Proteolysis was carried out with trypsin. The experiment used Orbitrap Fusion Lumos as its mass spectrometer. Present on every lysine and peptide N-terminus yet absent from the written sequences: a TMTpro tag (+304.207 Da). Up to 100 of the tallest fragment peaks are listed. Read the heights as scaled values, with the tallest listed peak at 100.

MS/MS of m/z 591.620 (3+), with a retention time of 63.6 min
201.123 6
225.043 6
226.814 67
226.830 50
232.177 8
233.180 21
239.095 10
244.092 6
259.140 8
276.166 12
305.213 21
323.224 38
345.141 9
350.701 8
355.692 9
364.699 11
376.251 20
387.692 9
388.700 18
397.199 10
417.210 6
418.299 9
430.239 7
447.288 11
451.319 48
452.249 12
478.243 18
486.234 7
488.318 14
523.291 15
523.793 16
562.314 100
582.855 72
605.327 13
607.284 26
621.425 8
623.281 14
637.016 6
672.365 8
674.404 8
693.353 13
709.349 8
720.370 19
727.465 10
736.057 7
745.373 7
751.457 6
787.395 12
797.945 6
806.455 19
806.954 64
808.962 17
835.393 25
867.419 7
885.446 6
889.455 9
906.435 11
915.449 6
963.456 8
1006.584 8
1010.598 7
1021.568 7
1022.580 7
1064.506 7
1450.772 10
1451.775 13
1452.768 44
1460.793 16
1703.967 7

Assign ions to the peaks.
y2 +TR = 276.166, y4 +AM = 478.243, y5 +E = 607.284, y6 +I = 720.370, y7 +D = 835.393, y8 +A = 906.435, y9 +G = 963.456, y10 +T = 1064.506, b1 +A = 376.251, b2 +A = 447.288, b3 +D = 562.314, b4 +M[Oxidation] = 709.349, b6 +TG = 867.419, y2-NH3 = 259.140, GAD internal = 244.092, TGAD internal = 345.141, cleaved tag = 305.213

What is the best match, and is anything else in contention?
AADM[Oxidation]TGADIEAMTR
Estimated confidence: 99%
Next best: nothing close